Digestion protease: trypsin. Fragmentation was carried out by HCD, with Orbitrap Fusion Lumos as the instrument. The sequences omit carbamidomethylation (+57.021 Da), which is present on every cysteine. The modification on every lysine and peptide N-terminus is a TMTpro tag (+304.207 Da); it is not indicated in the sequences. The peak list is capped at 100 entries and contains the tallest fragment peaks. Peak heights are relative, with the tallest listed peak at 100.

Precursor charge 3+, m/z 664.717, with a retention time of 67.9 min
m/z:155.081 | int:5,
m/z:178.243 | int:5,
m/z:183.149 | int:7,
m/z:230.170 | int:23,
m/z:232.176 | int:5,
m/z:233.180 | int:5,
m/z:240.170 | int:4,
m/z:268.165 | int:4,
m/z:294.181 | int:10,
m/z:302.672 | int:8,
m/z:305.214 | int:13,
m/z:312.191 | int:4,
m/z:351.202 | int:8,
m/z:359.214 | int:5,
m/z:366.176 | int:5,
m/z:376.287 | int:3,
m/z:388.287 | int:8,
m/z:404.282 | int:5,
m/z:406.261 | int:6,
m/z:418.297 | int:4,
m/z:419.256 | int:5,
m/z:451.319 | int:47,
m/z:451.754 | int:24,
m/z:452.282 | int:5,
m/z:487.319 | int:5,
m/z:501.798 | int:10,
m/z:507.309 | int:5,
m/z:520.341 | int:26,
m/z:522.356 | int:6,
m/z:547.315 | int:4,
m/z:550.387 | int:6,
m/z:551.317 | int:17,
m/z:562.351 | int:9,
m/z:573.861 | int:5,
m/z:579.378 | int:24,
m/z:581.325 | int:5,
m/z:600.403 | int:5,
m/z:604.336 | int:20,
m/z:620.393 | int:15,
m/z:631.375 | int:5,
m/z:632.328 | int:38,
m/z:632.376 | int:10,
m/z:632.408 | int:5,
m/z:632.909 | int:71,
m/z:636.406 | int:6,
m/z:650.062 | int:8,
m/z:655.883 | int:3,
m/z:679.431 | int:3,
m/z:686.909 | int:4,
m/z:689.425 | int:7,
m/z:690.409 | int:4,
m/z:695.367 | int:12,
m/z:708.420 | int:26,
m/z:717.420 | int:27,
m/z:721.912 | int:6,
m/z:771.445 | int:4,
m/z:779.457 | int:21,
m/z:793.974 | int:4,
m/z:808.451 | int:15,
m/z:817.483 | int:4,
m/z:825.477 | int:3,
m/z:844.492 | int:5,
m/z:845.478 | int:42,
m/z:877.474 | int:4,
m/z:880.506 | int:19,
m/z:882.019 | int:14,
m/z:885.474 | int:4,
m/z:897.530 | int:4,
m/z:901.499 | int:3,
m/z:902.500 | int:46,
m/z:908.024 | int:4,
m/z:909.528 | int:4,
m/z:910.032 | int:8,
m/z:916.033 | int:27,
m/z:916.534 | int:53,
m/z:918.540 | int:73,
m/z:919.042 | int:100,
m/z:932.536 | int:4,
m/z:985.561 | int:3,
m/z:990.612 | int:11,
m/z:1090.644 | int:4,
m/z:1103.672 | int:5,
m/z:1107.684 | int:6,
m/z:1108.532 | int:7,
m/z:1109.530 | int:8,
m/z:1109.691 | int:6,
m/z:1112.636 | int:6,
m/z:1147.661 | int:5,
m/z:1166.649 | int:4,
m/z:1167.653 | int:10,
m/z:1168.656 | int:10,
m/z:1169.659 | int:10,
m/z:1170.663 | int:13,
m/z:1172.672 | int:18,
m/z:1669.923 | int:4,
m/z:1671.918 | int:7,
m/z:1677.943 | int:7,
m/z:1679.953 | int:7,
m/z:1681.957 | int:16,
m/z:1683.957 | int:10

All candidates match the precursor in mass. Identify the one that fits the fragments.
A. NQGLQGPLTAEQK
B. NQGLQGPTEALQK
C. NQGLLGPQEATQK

A - NQGLQGPLTAEQK. Matching the b and y ions to the spectrum gives 14 for A, 10 for B and 8 for C.

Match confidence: very strong
Peak labels: 451.319 y1; 579.378 y2; 708.420 y3; 779.457 y4; 880.506 y5; 1090.644 y7; 1147.661 y8; 419.256 b1; 547.315 b2; 604.336 b3; 717.420 b4; 845.478 b5; 902.500 b6; 1112.636 b8; 562.351 y2-NH3; 690.409 y3-H2O; 885.474 b6-NH3; 689.425 a4; 817.483 a5; 268.165 internal GPL; 294.181 internal PLT-H2O; 312.191 internal PLT; 305.214 intact tag